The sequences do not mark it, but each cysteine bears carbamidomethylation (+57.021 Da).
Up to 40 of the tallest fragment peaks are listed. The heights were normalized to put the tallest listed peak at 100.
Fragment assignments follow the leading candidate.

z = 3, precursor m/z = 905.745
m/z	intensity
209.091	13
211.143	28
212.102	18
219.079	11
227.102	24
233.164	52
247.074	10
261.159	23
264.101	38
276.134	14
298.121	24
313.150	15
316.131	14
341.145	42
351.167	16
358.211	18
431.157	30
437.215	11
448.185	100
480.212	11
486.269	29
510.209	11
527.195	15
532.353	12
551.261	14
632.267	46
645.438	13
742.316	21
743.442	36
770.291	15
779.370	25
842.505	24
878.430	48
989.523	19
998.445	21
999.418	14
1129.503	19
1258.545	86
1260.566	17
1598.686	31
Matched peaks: 264.101: y2 +MN | 448.185: y4 +PS | 632.267: y6 +PS | 261.159: b2 +FI | 1129.503: b9 | 1258.545: b10 +E | 1598.686: b13 +PEN | 247.074: y2-NH3 | 431.157: y4-NH3 | 742.316: y7-H2O | 233.164: a2 | 209.091: EP-H2O internal | 211.143: PL internal | 212.102: NP internal | 219.079: SM internal | 227.102: EP internal | 276.134: FQ internal | 298.121: PSM-H2O internal | 313.150: QPS internal | 316.131: PSM internal | 341.145: PEN internal | 358.211: PLF internal | 486.269: PLFQ internal | 510.209: GWHE internal
Leading candidate: FILDGWHEMEPENPLFQPSPSMN (high, 90%)
Modifications: none
Elemental formula: C123H175N29O37S2
Calculated monoisotopic mass: 2714.2145 Da
Intensity explained: 70%
Cleavages seen: 7 of 22
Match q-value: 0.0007
Protein's organism: Mus musculus
Peptide ends: one end was not made by the enzyme

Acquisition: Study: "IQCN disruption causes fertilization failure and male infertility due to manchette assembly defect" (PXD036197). Organism: Mus musculus. The study examines how loss of the IQ-motif protein IQCN causes sperm head defects and fertilization failure. Calmodulin was immunoprecipitated from testes of wild-type and Iqcn knockout mice (two per group) and co-precipitated proteins were quantified label-free by LC-MS to find calmodulin-binding proteins altered by IQCN loss. The sample: strain: C57BL/6J; material: testis; time: 8 weeks of age; extract: calmodulin immunoprecipitation eluate. Protease: trypsin. The mass spectrometer was Q Exactive HF. Peaks come from MaxQuant's processed lists, in which most multiply charged fragments are given as 1+.